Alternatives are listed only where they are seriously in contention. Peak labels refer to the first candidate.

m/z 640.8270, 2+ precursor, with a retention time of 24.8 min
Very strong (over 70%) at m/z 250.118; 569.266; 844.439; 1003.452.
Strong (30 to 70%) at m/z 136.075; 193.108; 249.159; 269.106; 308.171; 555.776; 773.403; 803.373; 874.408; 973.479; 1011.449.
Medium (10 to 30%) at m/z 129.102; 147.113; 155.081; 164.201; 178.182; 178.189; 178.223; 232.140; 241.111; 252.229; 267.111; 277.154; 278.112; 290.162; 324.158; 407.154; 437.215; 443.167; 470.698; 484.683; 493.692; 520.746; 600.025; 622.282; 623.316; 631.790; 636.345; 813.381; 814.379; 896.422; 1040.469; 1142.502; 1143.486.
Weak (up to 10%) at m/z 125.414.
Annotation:
- 232.140: y2
- 636.345: y5
- 773.403: y6
- 844.439: y7
- 973.479: y8
- 555.776: y9²⁺
- 308.171: b3
- 437.215: b4
- 290.162: b3-H2O
- 136.075: imm(Y)
Top candidate: GLHEAHQLYGR (prob. 0.99)
Modified residues: none
Elemental formula: C56H85N19O16
Error: -2.1 ppm
Intensity explained: 29%
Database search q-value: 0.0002
From protein: Glutathione hydrolase 7 (GGT7, Q9UJ14)
Residues the ladder does not order: G1-L2, Q7-Y9, G10-R11

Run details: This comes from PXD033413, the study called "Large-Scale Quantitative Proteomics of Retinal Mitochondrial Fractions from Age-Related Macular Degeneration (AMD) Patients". The material is from Homo sapiens. Sample conditions: material: retinal pigment epithelium, organelle-enriched fraction; clinical group: no AMD (Minnesota Grading System stage 1). The digesting enzyme was trypsin. Analysis was carried out on Orbitrap Fusion Lumos.